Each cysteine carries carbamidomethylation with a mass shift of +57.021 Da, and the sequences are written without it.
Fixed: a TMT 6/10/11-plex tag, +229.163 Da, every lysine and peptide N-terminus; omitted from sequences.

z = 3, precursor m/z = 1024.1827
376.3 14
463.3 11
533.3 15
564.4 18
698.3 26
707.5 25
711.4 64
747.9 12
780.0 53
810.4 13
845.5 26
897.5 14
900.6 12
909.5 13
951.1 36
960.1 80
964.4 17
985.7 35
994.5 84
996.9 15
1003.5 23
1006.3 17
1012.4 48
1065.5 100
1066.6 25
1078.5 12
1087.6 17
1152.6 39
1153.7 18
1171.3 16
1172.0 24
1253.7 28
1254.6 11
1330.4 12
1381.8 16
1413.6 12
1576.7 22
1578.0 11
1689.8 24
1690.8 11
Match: TIEDFESM(+15.99)NTYLQTSPASVFTSK
How sure: 99%
Other possibilities: none
Calculated mass: 3069.5258 Da | Precursor mass error: +0.1 ppm | Backbone bonds with an ion: 13 of 22 | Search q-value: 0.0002 | Species: Mus musculus | Order taken from the database: T1-E6, S7-T10, P16-A17
Fragment annotation: 376.3: y1 | 463.3: y2 | 564.4: y3 | 711.4: y4 | 810.4: y5 | 897.5: y6 | 1065.5: y8 | 533.3: y8++ | 1152.6: y9 | 1253.7: y10 | 1381.8: y11 | 747.9: y12++ | 964.4: b6 | 1413.6: b10 | 707.5: b10++ | 1576.7: b11 | 1689.8: b12 | 845.5: b12++ | 909.5: b13++ | 960.1: b14++ | 1003.5: b15++ | 1087.6: b17++ | 780.0: b11-H2O++ | 900.6: b13-H2O++ | 951.1: b14-H2O++ | 994.5: b15-H2O++ | 1078.5: b17-H2O++ | 1066.6: y8 isotope | 1153.7: y9 isotope | 1254.6: y10 isotope | 1690.8: b12 isotope

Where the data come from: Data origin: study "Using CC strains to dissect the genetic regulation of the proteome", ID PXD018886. The sample was taken from Mus musculus. Liver lysed in urea/EPPS, reduced, alkylated, Lys-C/trypsin digested, TMT11plex labelled with pooled reference channel, basic pH reversed-phase fractionation (12 of 24 fractions), nanoLC on Accucore C18, Orbitrap Fusion Lumos SPS-MS3. Experimental condition: material: liver; strain: Collaborative Cross inbred strains (mixed); mixed: 10 Collaborative Cross mice of both sexes plus pooled reference channel. For digestion, trypsin was used. Acquisition details: instrument Orbitrap Fusion Lumos, fragmentation CID. Low-resolution MS/MS; allow 0.5 m/z on fragment masses.